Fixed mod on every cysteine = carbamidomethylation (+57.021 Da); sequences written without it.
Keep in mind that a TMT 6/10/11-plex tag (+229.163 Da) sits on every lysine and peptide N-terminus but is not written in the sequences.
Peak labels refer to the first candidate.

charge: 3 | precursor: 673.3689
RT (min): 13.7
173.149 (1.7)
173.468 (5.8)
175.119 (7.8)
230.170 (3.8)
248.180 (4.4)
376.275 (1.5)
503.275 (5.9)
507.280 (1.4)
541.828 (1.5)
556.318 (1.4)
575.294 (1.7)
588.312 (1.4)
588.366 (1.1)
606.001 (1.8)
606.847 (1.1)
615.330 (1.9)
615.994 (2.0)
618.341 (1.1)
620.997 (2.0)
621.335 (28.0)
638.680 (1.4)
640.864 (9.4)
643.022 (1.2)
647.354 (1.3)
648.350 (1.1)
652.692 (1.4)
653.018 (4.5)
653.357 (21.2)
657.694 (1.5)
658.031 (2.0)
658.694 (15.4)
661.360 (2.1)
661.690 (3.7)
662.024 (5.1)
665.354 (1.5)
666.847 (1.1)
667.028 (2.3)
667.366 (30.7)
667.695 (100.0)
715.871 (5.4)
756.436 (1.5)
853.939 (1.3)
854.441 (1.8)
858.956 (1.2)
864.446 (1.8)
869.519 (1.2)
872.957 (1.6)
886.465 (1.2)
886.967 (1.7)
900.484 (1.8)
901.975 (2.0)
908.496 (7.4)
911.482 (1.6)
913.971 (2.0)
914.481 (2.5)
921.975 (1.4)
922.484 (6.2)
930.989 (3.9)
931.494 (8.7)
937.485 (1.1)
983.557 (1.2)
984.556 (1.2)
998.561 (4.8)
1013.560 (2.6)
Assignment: no reliable match
Precursor neutral mass: 2017.085 Da

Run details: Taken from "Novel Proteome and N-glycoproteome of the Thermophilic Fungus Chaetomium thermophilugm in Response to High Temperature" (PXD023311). Taxon: Thermochaetoides thermophila. Conditions of this sample: strain: CGMCC 3.17990; material: mycelium; medium: CCM medium; time: 3 days growth; temperature: 30, 50 and 55 °C mixed in one TMT set; fraction: 14. Cleaved with trypsin. MS/MS on Q Exactive Plus, fragmentation by HCD.